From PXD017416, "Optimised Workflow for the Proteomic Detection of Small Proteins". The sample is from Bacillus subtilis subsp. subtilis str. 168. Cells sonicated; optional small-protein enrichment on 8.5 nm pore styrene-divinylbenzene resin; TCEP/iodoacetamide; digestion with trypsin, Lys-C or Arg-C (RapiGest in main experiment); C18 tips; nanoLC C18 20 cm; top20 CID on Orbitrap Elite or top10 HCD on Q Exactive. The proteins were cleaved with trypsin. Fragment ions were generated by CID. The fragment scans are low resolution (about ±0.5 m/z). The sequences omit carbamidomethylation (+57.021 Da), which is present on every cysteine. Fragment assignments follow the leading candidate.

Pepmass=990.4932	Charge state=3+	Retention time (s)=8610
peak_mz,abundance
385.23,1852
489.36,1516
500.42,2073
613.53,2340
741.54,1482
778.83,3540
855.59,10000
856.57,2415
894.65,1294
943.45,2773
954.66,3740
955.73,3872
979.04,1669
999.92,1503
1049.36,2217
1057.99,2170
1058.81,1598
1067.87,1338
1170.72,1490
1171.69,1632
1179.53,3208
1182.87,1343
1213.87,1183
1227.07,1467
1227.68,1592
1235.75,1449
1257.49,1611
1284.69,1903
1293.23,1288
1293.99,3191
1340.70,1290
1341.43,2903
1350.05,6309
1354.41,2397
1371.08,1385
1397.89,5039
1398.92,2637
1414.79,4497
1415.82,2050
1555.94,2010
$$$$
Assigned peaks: 385.23 = y3 +LPR, 500.42 = y4 +D, 613.53 = y5 +L, 741.54 = y6 +Q, 855.59 = y7 +N, 954.66 = y8 +V, 1067.87 = y9 +L, 1182.87 = y10 +D, 1555.94 = y13 +PFE, 778.83 = y13^2, 1213.87 = y20^2, 1257.49 = y21^2 +S, 1371.08 = y23^2 +NL, 1414.79 = b12, 894.65 = b15^2 +PFE, 1057.99 = b18^2 +DLV, 1179.53 = b20^2 +NQ, 1235.75 = b21^2 +L, 1293.23 = b22^2 +D, 1350.05 = b23^2 +L, 1049.36 = b18-H2O^2, 1340.70 = b23-H2O^2, 856.57 = y7 isotope, 1415.82 = b12 isotope
Proposed sequence: QTNLSALEHQEYPFEDLVNQLDLPR
P(correct): 99%
Molecular formula: C131H201N35O44
Monoisotopic mass: 2968.4567 Da
Bonds covered: 13 of 24
From protein: Surfactin synthase subunit 2 (srfAB, Q04747)
Taxon: Bacillus subtilis
Observed mass: 2968.458 Da
Residues the ladder does not order: Q1-T2, N3-L4, A6-Y12, P13-E15, P24-R25